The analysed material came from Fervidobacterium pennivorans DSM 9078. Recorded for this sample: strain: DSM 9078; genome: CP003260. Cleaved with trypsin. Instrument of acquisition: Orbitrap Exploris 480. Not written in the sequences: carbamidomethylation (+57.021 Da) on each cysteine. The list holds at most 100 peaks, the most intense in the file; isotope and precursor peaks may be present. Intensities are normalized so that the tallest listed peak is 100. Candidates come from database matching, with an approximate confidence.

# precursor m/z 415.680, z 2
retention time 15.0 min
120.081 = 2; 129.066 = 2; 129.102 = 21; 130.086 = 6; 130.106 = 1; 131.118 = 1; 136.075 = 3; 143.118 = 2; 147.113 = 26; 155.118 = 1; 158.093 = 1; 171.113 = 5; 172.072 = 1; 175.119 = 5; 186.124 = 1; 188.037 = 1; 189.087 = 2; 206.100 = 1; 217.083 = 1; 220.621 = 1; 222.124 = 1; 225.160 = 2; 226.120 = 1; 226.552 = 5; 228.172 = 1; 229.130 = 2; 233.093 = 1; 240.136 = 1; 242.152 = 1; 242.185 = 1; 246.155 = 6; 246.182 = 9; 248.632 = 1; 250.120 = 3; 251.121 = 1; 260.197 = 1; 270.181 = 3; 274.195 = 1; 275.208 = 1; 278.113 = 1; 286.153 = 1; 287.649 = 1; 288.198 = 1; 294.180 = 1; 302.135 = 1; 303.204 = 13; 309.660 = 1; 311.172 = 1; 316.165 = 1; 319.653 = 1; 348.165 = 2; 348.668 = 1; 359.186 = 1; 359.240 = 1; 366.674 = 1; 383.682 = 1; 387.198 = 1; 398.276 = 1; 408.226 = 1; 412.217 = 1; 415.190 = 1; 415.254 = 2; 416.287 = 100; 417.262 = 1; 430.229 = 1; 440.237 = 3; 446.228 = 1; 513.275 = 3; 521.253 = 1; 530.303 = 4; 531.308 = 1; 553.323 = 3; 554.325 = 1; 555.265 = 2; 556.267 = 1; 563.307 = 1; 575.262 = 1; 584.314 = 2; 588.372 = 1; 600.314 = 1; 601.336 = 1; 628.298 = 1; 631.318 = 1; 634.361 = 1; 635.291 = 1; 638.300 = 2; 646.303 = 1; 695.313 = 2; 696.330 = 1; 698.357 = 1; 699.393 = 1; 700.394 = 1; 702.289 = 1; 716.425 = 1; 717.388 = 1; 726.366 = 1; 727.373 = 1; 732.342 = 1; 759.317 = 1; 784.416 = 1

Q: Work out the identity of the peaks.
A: 147.11 (y1 +K), 294.18 (y2 +F), 408.23 (y3 +N), 555.27 (y4 +M[+15.9949]), 702.29 (y5 +M[+15.9949]), 759.32 (y6 +G), 129.07 (b2 +AG), 129.10 (y1-H2O), 130.09 (y1-NH3), 638.30 (y5-CH4SO), 383.68 (p-CH4SO 2+), 120.08 (imm F), 130.11 (y1-H2O isotope), 556.27 (y4 isotope)

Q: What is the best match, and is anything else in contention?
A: AGM[+15.9949]M[+15.9949]NFK
Chance of being right: 99%

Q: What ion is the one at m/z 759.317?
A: The peak at m/z 759.317 is y6: the last 6 residues (GMMNFK), charge 1+.